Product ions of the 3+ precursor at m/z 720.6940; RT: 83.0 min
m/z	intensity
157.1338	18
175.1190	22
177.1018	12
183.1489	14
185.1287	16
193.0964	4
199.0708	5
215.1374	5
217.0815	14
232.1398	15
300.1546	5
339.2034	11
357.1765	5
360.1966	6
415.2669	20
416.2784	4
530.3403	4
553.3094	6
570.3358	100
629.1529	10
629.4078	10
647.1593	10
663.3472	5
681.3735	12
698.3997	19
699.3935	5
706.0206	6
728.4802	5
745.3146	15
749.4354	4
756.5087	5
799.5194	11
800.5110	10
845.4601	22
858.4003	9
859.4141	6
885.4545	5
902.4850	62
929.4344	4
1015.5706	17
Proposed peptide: ALDQMDALASEIGFQPLQGR
Probability: 99%
Lower-ranked matches: -
Mods: none | Elemental formula: C93H150N26O31S | Calculated monoisotopic mass: 2159.0681 Da | Bond coverage: 13 of 19 | Organism: Dreissena polymorpha | Observed mass: 2159.060 Da | Stretches of unproven order: A1-L2, Q4-A7, S10-E11, P16-L17
Peak identities: y5 570.34 | y8 902.49 | y7 845.46 | y1 175.12 | y6 698.40 | a2 157.13 | y9 1015.57 | b2 185.13 | b7 745.31 | y2 232.14 | internal SE 217.08 | y6-NH3 681.37 | internal QPL 339.20 | b8 858.40 | y3 360.20 | y5-NH3 553.31 | y8-NH3 885.45 | b3 300.15 | internal SE-H2O 199.07 | internal LDQ 357.18 | b9 929.43

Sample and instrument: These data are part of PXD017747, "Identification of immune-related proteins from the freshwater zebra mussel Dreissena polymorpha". The sample is from Dreissena polymorpha. Hemolymph centrifuged into hemocytes (Tri-reagent extraction) and plasma (acetone precipitation); short SDS-PAGE migration, single band, trypsin digestion; nanoLC C18 90 min gradient, Q Exactive HF data-dependent Top20, spectral counting. The peptides come from proteins digested with trypsin. The instrument was Q Exactive HF.